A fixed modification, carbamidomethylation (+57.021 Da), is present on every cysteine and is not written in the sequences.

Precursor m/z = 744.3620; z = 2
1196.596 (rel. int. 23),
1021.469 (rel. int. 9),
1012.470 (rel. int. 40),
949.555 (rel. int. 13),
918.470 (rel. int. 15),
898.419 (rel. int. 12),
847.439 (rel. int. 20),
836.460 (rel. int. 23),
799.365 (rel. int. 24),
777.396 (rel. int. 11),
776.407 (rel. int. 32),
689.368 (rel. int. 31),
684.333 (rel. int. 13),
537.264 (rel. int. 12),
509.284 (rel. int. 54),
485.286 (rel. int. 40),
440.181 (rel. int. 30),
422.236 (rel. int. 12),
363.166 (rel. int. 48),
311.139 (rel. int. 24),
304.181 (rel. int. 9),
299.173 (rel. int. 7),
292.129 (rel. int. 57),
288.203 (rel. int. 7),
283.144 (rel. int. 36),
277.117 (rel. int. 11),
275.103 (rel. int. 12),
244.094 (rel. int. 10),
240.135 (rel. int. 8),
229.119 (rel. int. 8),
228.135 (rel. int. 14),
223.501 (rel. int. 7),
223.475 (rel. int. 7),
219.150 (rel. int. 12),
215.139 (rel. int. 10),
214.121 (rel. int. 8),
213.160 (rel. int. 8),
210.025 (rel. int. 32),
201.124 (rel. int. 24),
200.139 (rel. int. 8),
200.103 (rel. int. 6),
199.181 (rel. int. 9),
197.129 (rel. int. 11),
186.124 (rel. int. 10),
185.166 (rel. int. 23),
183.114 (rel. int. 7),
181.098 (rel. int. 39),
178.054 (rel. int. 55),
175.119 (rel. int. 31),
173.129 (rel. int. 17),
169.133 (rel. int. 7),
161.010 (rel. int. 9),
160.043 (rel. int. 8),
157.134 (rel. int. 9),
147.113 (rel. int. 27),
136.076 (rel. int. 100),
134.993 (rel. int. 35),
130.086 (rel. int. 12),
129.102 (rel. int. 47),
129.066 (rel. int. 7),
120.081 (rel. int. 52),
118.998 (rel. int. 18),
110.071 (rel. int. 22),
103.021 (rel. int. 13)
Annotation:
imm(F)	120.081
y1-18	129.102
y1-17	130.086
imm(Y)	136.076
y1	147.113
b2-17	275.103
b2	292.129
int AIN	299.173
b3	363.166
y3	422.236
y4	537.264
y5	684.333
b6	689.368
y6	799.365
y7	898.419
y8	1012.470
y10	1196.596
Rank 1: YQAINVDFDQFK, 99%
Modified residues: none | Cleavages seen: 9 of 11 | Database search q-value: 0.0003 | Source protein: Protein kinase C-like 1 (PKC1, P24583) | Protein positions: 177-188 | Order taken from the database: Y1-Q2, Q10-F11

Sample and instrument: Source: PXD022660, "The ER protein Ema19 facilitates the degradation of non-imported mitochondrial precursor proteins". Species listed for the study: Chlamydomonas reinhardtii and Saccharomyces cerevisiae. Conditions of this sample: material: cell lysate; medium: full medium with 2% glucose; extract: GFP-Trap co-immunoprecipitation, on-bead tryptic digest. Proteolytic enzyme: trypsin. Measured on Q Exactive HF. Fragment peaks have been charge-reduced to 1+ wherever their charge could be determined.